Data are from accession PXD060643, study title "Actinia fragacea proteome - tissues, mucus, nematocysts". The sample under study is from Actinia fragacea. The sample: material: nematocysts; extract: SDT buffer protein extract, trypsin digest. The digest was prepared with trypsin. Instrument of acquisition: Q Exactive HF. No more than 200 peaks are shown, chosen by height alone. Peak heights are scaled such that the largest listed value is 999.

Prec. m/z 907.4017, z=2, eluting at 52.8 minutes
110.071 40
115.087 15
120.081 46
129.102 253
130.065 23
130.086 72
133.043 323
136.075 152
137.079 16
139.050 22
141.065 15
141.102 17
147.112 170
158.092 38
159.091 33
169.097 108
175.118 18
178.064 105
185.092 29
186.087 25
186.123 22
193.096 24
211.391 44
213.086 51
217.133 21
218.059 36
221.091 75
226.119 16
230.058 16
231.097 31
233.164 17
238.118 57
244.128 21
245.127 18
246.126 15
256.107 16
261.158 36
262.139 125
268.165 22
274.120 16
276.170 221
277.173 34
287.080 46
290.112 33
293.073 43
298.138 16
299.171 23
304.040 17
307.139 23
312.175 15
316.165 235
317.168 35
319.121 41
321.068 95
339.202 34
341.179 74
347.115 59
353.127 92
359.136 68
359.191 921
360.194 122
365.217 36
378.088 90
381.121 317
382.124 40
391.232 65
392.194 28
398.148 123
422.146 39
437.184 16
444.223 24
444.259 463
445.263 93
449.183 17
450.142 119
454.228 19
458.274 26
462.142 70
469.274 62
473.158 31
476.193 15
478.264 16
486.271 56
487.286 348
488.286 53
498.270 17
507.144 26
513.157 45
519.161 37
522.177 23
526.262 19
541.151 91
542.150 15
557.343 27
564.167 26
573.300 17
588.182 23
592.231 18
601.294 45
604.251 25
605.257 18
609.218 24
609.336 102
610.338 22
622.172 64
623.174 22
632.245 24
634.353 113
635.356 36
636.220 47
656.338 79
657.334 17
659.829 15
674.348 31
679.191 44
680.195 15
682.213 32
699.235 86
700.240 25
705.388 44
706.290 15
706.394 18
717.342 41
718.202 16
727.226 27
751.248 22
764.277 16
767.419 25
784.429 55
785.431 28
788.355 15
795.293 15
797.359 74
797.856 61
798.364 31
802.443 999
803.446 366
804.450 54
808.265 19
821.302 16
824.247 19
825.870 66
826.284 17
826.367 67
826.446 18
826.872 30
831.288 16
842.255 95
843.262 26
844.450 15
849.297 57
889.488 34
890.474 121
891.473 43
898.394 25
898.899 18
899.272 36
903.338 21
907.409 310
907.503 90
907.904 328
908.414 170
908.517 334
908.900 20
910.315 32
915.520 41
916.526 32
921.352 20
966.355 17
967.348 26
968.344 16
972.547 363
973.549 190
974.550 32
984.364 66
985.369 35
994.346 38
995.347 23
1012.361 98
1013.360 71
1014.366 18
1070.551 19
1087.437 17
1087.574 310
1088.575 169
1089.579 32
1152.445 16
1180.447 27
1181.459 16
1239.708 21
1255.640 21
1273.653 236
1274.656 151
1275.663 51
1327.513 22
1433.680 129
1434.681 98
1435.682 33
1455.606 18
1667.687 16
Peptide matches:
- YGC[Carbamidomethyl]C[Carbamidomethyl]WDGLPAFKPDK 0.99
Elemental formula: C82H116N20O23S2 | Theoretical neutral mass: 1812.7964 Da | Mass error: -4.1 ppm | Bond coverage: 14 of 14 | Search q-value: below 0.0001 | Measured neutral mass: 1812.789 Da | Stretches of unproven order: none
Peaks accounted for: 147.112 = y1, 262.139 = y2, 359.191 = y3, 487.286 = y4, 634.353 = y5, 705.388 = y6, 802.443 = y7, 915.520 = y8, 972.547 = y9, 1087.574 = y10, 1273.653 = y11, 1433.680 = y12, 717.342 = y12 2+, 797.359 = y13 2+, 825.870 = y14 2+, 221.091 = b2, 381.121 = b3, 541.151 = b4, 727.226 = b5, 842.255 = b6, 899.272 = b7, 1012.361 = b8, 1180.447 = b10, 1327.513 = b11, 1455.606 = b12, 1667.687 = b14, 129.102 = y1-H2O, 130.086 = y1-NH3, 244.128 = y2-H2O, 341.179 = y3-H2O, 469.274 = y4-H2O, 784.429 = y7-H2O, 478.264 = y9-NH3 2+, 1070.551 = y10-NH3, 1255.640 = y11-H2O, 788.355 = y13-H2O 2+, 824.247 = b6-H2O, 994.346 = b8-H2O, 193.096 = a2, 353.127 = a3, 513.157 = a4, 699.235 = a5, 984.364 = a8, 898.394 = p-H2O 2+, 141.102 = int. PA-CO, 169.097 = int. PA, 185.092 = int. PD-CO, 213.086 = int. PD, 218.059 = int. GC[Carbamidomethyl], 268.165 = int. GLP, 276.170 = int. FK, 293.073 = int. C[Carbamidomethyl]C[Carbamidomethyl]-CO, 316.165 = int. PAF, 319.121 = int. C[Carbamidomethyl]W-CO, 321.068 = int. C[Carbamidomethyl]C[Carbamidomethyl], 339.202 = int. GLPA, 347.115 = int. C[Carbamidomethyl]W, 359.136 = int. WDG, 378.088 = int. GC[Carbamidomethyl]C[Carbamidomethyl], 444.259 = int. PAFK, 462.142 = int. C[Carbamidomethyl]WD, 507.144 = int. C[Carbamidomethyl]C[Carbamidomethyl]W, 519.161 = int. C[Carbamidomethyl]WDG, 564.167 = int. GC[Carbamidomethyl]C[Carbamidomethyl]W, 622.172 = int. C[Carbamidomethyl]C[Carbamidomethyl]WD, 656.338 = int. PAFKPD, 120.081 = immonium F, 133.043 = immonium C(cam), 136.075 = immonium Y, 159.091 = immonium W, 137.079 = immonium Y isotope, 277.173 = int. FK isotope, 317.168 = int. PAF isotope, 360.194 = y3 isotope, 382.124 = b3 isotope, 445.263 = int. PAFK isotope, 488.286 = y4 isotope, 542.150 = b4 isotope, 623.174 = int. C[Carbamidomethyl]C[Carbamidomethyl]WD isotope, 635.356 = y5 isotope, 700.240 = a5 isotope, 706.394 = y6 isotope, 785.431 = y7-H2O isotope, 797.856 = y13 2+ isotope, 798.364 = y13 2+ 2nd isotope, 803.446 = y7 isotope, 804.450 = y7 2nd isotope, 826.367 = y14 2+ isotope, 826.872 = y14 2+ 2nd isotope, 843.262 = b6 isotope, 898.899 = p-H2O 2+ isotope, 916.526 = y8 isotope, 973.549 = y9 isotope, 974.550 = y9 2nd isotope, 985.369 = a8 isotope, 995.347 = b8-H2O isotope, 1013.360 = b8 isotope, 1014.366 = b8 2nd isotope, 1088.575 = y10 isotope, 1089.579 = y10 2nd isotope, 1181.459 = b10 isotope, 1274.656 = y11 isotope, 1275.663 = y11 2nd isotope, 1434.681 = y12 isotope, 1435.682 = y12 2nd isotope